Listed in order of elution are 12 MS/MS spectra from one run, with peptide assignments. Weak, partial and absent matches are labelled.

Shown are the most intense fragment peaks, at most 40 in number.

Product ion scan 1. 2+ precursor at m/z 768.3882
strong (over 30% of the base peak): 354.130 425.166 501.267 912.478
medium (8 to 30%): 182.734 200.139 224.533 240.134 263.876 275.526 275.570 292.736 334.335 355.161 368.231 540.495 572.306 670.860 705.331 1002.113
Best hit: unassigned

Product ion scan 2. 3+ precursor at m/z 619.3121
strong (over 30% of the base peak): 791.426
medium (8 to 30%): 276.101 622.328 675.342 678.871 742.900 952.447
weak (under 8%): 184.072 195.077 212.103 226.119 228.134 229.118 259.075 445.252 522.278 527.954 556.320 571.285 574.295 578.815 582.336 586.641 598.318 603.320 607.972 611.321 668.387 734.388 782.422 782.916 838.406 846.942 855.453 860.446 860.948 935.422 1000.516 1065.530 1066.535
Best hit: no peptide assigned

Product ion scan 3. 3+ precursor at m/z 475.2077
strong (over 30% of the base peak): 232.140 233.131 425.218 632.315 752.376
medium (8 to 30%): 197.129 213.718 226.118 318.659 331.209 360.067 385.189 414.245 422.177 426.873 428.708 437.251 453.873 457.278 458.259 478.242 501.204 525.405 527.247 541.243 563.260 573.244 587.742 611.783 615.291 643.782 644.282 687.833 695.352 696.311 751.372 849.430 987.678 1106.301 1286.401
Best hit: none found

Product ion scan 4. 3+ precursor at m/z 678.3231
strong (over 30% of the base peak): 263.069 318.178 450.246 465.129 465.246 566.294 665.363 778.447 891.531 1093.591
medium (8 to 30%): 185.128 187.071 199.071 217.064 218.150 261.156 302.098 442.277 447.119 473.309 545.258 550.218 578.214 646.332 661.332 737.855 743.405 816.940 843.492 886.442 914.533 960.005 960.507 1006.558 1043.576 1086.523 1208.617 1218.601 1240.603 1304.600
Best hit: no peptide assigned
Some peaks fit a peptide that may have been co-isolated: M[Oxidation]DSDLIVTFGGGK (2+), giving 261.156 y3, 263.069 b2, 318.178 y4, 465.129 b4, 465.246 y5, 566.294 y6, 578.214 b5, 665.363 y7, 778.447 y8, 891.531 y9, 1006.558 y10, 1093.591 y11, 1208.617 y12

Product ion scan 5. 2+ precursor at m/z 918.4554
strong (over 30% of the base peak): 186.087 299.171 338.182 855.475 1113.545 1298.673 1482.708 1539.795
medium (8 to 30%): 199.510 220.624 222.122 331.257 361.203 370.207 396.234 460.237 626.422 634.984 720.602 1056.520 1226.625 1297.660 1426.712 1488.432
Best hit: unidentified

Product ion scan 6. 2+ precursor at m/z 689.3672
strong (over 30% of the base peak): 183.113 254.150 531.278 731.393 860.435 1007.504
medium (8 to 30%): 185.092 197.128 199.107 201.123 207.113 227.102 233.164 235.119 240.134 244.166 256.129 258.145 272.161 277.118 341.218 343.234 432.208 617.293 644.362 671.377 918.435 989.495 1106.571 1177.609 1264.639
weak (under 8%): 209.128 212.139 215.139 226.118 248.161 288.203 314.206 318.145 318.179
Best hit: ISAKEHFYINR
ID confidence: tentative
Peak assignments: 254.150 b3-H2O, 183.113 b2-H2O, 1264.639 y10, 201.123 b2, 272.161 b3, 1177.609 y9, 1106.571 y8, 244.166 a3

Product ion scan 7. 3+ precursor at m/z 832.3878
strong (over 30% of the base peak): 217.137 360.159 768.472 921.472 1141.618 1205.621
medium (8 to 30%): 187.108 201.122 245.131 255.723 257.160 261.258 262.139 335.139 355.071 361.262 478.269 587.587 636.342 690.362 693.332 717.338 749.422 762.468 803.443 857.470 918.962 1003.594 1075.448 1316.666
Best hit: unknown
Some peaks fit a peptide that may have been co-isolated: MIDVGGGIGDISAAM[Oxidation]LK (2+), giving 245.131 b2, 360.159 b3, 478.269 y4, 636.342 y6, 749.422 y7, 921.472 y9, 1205.621 y13

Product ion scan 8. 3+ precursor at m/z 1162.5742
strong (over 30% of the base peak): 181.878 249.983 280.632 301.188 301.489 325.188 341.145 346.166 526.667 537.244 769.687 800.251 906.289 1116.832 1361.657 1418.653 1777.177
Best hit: no peptide assigned

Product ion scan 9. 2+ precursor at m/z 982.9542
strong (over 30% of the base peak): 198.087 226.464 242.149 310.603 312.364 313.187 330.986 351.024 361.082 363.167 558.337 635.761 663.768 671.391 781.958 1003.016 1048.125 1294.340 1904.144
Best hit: no reliable match

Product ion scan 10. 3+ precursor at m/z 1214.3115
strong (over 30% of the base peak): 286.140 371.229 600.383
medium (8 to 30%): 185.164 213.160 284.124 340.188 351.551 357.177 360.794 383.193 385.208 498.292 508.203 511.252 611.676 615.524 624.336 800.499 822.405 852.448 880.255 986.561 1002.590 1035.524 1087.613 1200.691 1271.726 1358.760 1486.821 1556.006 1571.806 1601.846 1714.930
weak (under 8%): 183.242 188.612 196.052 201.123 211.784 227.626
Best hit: unknown
Some peaks fit a peptide that may have been co-isolated: IGDIVPADVQLLDGDYLQIDQSALTGESLPVTRK (3+), giving 286.140 b3, 498.292 b5, 600.383 y5, 800.499 y7, 986.561 y9, 1087.613 y10, 1200.691 y11, 1271.726 y12, 1358.760 y13, 1486.821 y14, 1601.846 y15, 1714.930 y16

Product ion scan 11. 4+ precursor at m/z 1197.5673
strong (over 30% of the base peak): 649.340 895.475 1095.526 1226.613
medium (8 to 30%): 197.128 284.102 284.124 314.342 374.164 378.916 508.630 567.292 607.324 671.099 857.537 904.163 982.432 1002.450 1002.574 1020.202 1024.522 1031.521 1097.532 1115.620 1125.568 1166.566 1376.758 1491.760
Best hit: no peptide assigned

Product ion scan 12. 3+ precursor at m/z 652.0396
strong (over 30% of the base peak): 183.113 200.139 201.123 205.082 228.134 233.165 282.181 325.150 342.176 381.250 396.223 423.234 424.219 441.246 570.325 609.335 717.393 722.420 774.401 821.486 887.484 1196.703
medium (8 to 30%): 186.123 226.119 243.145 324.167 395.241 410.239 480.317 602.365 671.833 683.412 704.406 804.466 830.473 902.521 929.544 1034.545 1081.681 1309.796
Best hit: unknown

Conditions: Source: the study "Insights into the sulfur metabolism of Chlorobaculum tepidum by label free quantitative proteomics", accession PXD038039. Source species: Chlorobaculum tepidum TLS. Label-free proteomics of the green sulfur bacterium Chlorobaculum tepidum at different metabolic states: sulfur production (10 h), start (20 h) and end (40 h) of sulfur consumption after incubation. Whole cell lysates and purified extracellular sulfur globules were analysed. Recorded for this sample: material: whole cell lysate; time: 40 hours post incubation. Enzymatic digestion was performed using trypsin. The data were collected using HCD fragmentation.